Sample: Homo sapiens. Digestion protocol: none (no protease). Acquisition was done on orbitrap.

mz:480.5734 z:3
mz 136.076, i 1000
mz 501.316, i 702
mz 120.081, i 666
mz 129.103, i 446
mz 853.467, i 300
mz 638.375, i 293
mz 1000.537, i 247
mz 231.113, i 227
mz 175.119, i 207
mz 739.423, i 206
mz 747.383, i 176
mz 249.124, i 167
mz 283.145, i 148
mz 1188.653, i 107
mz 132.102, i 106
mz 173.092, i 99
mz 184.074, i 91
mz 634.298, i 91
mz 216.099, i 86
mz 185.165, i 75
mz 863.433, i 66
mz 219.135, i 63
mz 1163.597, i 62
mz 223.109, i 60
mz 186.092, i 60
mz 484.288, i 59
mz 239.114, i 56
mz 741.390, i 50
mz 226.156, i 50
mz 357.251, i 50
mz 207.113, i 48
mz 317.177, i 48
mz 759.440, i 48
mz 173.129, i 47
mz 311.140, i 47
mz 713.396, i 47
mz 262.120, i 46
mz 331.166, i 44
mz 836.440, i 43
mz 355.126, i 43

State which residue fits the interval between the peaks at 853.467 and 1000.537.
A difference of 147.070 is observed; it matches phenylalanine (F), residue mass 147.068.

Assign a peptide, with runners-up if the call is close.
- EFYFNTHPTKR [very strong, 99%]

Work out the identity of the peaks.
175.12 = y1, 501.32 = y4, 638.38 = y5, 739.42 = y6, 853.47 = y7, 1000.54 = y8, 1163.60 = y9, 484.29 = y4-17, 836.44 = y7-17, 249.12 = a2, 216.10 = int NT, 239.11 = int TH, 262.12 = int FN, 283.15 = int FY-28, 311.14 = int FY, 120.08 = imm(F), 136.08 = imm(Y)

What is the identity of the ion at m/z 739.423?
The peak at m/z 739.423 is y6: the last 6 residues (THPTKR), charge 1+.